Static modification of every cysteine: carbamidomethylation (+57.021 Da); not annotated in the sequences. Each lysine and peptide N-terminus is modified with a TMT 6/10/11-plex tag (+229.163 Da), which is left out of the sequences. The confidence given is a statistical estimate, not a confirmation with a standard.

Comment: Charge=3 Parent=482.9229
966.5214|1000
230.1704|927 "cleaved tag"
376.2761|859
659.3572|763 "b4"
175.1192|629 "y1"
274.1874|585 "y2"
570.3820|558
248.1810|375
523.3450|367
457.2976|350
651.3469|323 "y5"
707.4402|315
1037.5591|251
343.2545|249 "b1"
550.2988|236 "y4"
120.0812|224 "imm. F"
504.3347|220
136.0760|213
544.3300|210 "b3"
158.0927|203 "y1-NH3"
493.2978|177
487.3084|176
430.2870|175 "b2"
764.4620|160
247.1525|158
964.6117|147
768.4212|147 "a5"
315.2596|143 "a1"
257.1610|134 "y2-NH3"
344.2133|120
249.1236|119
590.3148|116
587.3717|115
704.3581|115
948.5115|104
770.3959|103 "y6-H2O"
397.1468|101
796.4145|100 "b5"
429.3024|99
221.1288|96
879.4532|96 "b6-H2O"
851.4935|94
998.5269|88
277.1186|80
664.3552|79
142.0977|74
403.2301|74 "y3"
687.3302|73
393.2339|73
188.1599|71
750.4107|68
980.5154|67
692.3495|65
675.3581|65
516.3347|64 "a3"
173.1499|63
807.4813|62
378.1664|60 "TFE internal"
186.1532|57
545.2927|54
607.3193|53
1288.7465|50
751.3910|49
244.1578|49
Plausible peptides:
1. LSNDHTFEVR	0.99
Monoisotopic mass: 1445.7466 Da
Matched intensity: 42%
Bonds covered: 9 of 9
Stretches of unproven order: none

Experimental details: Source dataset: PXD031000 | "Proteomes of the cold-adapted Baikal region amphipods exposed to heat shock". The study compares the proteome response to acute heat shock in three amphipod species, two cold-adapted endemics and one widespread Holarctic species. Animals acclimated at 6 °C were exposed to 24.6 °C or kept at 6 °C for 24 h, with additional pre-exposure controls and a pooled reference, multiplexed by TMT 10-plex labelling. Conditions of this sample: organism: Eulimnogammarus verrucosus; material: whole body; mixed conditions: heat shock (24.6 °C, 24 h), control 6 °C before and after exposition, pooled reference. The peptides result from digestion with trypsin. The measurements were made on Q Exactive. Fragment m/z values are singly charged equivalents where a charge could be assigned, and as recorded otherwise.